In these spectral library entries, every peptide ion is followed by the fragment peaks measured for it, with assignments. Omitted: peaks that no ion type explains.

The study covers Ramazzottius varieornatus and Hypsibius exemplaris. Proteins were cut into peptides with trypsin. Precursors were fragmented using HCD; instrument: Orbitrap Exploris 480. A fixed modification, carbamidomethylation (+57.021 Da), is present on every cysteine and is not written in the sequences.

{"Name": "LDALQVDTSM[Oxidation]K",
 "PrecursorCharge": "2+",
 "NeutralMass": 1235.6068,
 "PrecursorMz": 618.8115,
 "mz_values": [229.120,300.157,313.191,482.231,533.257,597.260,632.328,696.329,760.386,824.387,944.512],
 "intensity_values": [999,924,225,203,337,328,180,745,252,621,219],
 "assignment": ["b_2","b_3","internal ALQ","y_4","y_5-CH4SO","y_5","y_6-CH4SO","y_6","y_7-CH4SO","y_7","y_9-CH4SO"]}
Match probability: 99%

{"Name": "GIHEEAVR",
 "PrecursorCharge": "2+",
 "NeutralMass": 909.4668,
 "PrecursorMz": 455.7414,
 "mz_values": [110.071,143.118,158.093,171.113,175.119,239.114,249.098,257.161,267.109,274.188,290.162,308.172,328.197,345.225,361.682,370.688,427.233,437.214,446.735,467.190,474.267,566.260,585.297,603.310,637.289,723.345,740.369],
 "intensity_values": [448,264,32,31,124,35,17,17,70,17,94,117,12,62,23,999,20,25,15,19,210,29,32,492,20,10,266],
 "assignment": ["H immonium","a_2","y_1-NH3","b_2","y_1","internal HE-CO","internal HE-H2O","y_2-NH3","internal HE","y_2","b_3-H2O","b_3","y_3-NH3","y_3","y_6-H2O++","y_6++","y_7++","b_4","prec-H2O++","internal HEEA","y_4","b_5","y_5-H2O","y_5","b_6","y_6-NH3","y_6"]}
Match probability: 99%

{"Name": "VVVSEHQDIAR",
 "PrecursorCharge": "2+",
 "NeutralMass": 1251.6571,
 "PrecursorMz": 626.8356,
 "mz_values": [169.097,171.149,175.119,187.108,199.144,246.155,298.213,354.139,359.241,367.234,370.197,381.152,385.247,415.216,425.713,434.717,474.268,478.233,518.760,527.768,568.291,577.301,602.324,617.837,618.323,623.347,651.348,722.361,739.385,850.409,868.421,894.428,937.449,955.461,1007.515,1036.526,1054.528],
 "intensity_values": [26,869,141,30,891,63,83,30,183,37,260,23,43,25,62,79,116,446,69,741,28,301,285,39,35,26,41,27,474,40,250,79,39,999,22,41,896],
 "assignment": ["internal VS-H2O","a_2","y_1","internal VS","b_2","y_2","b_3","internal SEH","y_3","b_4-H2O","y_6++","internal HQD","b_4","internal VVSE","y_7-H2O++","y_7++","y_4","y_8++","y_9-H2O++","y_9++","y_10-H2O++","y_10++","y_5","prec-H2O++","prec-NH3++","a_6","b_6","y_6-NH3","y_6","y_7-H2O","y_7","b_8","y_8-H2O","y_8","b_9","y_9-H2O","y_9"]}
Match probability: 99%

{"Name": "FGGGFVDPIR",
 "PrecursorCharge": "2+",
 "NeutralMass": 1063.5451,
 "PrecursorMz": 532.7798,
 "mz_values": [120.081,175.119,177.102,205.098,262.119,291.145,319.140,368.231,385.256,500.286,599.349,746.416,803.440,860.462,917.487],
 "intensity_values": [999,90,152,186,70,83,94,39,564,130,183,110,101,275,459],
 "assignment": ["F immonium","y_1","a_2","b_2","b_3","a_4","b_4","y_3-NH3","y_3","y_4","y_5","y_6","y_7","y_8","y_9"]}
Match probability: 99%